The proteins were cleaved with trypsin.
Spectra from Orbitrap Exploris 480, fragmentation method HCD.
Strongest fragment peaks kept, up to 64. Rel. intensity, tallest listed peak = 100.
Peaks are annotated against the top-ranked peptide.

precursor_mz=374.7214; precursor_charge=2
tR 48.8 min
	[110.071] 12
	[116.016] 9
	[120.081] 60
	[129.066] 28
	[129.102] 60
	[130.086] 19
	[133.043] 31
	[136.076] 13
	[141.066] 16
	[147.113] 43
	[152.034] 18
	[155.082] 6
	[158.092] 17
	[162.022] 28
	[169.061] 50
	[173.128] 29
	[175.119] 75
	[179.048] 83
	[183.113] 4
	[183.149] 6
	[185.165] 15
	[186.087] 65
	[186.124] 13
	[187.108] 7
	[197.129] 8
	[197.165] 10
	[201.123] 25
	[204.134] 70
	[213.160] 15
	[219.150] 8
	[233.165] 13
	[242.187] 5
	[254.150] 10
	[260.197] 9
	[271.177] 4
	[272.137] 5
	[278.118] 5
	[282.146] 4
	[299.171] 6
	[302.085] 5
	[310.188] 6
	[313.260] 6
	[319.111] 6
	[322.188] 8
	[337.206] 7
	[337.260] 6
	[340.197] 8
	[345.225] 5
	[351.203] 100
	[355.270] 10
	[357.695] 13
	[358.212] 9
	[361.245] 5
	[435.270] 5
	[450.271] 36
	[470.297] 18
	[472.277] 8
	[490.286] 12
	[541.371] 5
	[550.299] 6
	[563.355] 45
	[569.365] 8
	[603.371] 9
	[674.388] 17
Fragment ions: 147.113 is y1 +K; 204.134 is y2 +G; 351.203 is y3 +F; 450.271 is y4 +V; 563.355 is y5 +L; 186.087 is b2 +GQ; 299.171 is b3 +L; 129.102 is y1-H2O; 130.086 is y1-NH3; 186.124 is y2-H2O; 187.108 is y2-NH3; 674.388 is y6-NH3; 169.061 is b2-NH3; 282.146 is b3-NH3; 158.092 is a2; 271.177 is a3; 185.165 is LV-CO internal; 213.160 is LV internal; 120.081 is imm. F
Best hit: GQLVFGK
Conf.: confident, 98%
Modified residues: none
Elemental formula: C35H57N9O9
Theoretical neutral mass: 747.4279 Da
Mass error: +0.4 ppm
Intensity explained: 51%
Bond coverage: 5 of 6
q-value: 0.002
Residues the ladder does not order: G1-Q2